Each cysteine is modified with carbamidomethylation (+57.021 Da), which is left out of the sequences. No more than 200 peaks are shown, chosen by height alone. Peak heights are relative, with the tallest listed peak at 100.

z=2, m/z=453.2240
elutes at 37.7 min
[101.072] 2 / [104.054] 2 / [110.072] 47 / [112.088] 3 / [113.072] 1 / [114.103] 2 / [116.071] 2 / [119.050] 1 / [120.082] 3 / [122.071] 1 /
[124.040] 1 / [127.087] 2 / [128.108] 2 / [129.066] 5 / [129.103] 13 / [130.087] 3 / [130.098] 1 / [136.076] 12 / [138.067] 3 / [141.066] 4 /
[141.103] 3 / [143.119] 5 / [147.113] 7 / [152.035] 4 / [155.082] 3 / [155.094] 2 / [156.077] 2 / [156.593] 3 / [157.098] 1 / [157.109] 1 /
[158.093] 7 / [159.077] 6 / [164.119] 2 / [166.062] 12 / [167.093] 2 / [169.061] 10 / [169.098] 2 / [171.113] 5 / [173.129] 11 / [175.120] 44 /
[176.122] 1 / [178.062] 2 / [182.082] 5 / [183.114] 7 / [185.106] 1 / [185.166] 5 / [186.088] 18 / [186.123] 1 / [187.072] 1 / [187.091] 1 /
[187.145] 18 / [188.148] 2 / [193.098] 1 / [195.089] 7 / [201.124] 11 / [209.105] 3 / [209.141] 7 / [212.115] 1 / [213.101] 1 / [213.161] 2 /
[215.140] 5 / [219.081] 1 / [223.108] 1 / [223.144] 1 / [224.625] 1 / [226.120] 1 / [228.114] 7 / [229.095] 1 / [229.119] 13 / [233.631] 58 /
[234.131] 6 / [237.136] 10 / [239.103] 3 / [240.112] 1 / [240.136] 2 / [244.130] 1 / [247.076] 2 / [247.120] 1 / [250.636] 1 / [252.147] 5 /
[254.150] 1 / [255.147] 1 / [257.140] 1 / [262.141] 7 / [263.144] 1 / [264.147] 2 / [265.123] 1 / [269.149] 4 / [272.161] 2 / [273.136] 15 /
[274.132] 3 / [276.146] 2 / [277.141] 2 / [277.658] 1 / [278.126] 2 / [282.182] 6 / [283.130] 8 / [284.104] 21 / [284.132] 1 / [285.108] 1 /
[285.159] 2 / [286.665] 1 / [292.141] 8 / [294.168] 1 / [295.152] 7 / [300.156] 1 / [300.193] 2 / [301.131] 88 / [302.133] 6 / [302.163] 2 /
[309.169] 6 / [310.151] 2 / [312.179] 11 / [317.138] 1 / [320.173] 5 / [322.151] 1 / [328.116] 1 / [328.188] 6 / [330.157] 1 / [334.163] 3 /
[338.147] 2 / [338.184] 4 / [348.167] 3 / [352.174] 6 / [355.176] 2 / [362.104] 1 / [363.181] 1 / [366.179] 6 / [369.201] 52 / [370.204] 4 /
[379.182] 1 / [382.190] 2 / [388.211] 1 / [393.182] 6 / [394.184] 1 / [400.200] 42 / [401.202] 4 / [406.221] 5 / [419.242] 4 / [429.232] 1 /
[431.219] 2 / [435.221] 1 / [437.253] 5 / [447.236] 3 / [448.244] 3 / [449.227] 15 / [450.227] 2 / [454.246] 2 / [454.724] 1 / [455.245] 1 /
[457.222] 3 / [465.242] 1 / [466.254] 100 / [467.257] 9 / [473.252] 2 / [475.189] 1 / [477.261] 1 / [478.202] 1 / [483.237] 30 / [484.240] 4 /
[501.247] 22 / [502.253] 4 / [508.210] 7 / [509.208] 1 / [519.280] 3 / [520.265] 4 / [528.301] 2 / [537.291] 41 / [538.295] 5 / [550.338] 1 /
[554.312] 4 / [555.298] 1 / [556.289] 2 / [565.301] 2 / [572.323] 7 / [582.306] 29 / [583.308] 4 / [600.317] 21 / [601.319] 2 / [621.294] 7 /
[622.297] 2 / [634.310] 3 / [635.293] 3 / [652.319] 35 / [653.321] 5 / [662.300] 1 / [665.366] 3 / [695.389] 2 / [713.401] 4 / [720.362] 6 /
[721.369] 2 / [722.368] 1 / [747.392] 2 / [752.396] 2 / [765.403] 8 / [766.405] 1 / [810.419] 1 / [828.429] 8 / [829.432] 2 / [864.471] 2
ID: GQVLDMDK, 0.90
Mods: none
Chemical formula: C37H64N10O14S
Cleavages seen: 6 of 7
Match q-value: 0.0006
Protein match: Fumarate reductase (OSM2, Q5AKX2)
Residues: 246-253
Precursor neutral mass: 904.433 Da
Peak identities: 101.072 [immonium Q]; 104.054 [immonium M]; 129.103 [y1-18]; 130.087 [y1-17]; 147.113 [y1]; 158.093 [a2]; 169.061 [b2-17]; 186.088 [b2]; 187.091 [b2 isotope]; 244.130 [y2-18]; 262.141 [y2]; 263.144 [y2 isotope]; 285.159 [b3]; 352.174 [y6-17^2+]; 393.182 [y3]; 394.184 [y3 isotope]; 508.210 [y4]; 621.294 [y5]; 622.297 [y5 isotope]; 720.362 [y6]; 721.369 [y6 isotope]; 722.368 [y6 2nd isotope]

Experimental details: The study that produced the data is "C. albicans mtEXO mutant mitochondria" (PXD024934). The sample was obtained from Candida albicans. Sample details: material: isolated mitochondria; extract: FASP trypsin digest. Digestion enzyme: trypsin. Spectra were acquired by HCD fragmentation; the instrument was LTQ Orbitrap Elite.